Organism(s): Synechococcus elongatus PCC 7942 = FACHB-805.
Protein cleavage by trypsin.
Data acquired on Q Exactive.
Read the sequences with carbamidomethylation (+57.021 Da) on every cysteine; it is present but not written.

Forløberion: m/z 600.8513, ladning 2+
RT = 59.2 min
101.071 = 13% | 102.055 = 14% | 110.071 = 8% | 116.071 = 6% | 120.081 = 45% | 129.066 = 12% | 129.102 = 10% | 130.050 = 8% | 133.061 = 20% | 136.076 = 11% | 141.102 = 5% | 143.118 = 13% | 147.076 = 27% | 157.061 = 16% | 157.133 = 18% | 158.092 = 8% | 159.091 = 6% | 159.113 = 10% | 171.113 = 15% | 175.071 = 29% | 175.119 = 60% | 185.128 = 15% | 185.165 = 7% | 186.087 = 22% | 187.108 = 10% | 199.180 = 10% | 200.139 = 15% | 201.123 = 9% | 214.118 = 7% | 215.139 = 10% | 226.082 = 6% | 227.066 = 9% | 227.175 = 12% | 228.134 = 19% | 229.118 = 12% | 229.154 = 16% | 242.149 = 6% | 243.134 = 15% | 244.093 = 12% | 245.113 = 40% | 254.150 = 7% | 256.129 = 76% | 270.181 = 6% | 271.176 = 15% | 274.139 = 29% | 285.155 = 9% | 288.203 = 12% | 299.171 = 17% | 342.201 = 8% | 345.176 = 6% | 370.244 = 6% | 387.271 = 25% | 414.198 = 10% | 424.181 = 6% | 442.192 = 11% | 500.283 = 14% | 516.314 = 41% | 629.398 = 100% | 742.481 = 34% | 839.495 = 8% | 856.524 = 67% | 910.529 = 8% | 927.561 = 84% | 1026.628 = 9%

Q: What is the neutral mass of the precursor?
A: Evaluating 2 × (m/z − 1.00728) gives 1199.688 Da.

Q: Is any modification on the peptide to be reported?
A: No.

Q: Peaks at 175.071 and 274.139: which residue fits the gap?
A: The gap equals 99.068 and corresponds to valine (V), which has a residue mass of 99.068.

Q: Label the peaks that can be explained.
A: {"y1": 175.119, "y2": 288.203, "y3": 387.271, "y4": 516.314, "y5": 629.398, "y6": 742.481, "y7": 856.524, "y8": 927.561, "y9": 1026.628, "b2": 175.071, "b3": 274.139, "b4": 345.176, "y1-17": 158.092, "y2-17": 271.176, "y3-17": 370.244, "y7-17": 839.495, "y8-17": 910.529, "b2-18": 157.061, "b3-18": 256.129, "b5-17": 442.192, "a2": 147.076, "int(VA-28)": 143.118, "int(SV-28)": 159.113, "int(VA)": 171.113, "int(AN)": 186.087, "int(SV)": 187.108, "int(II-28)": 199.180, "int(NI-28)": 200.139, "int(EV-28)": 201.123, "int(IE-28)": 215.139, "int(II)": 227.175, "int(NI)": 228.134, "int(EV)": 229.118, "int(IE)": 243.134, "int(VAN)": 285.155, "int(ANI)": 299.171, "int(IEV)": 342.201, "imm E": 102.055}

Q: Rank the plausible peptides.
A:
1) SSVANIIEVLR (99%)

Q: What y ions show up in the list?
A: y1, y2, y3, y4, y5, y6, y7, y8 and y9.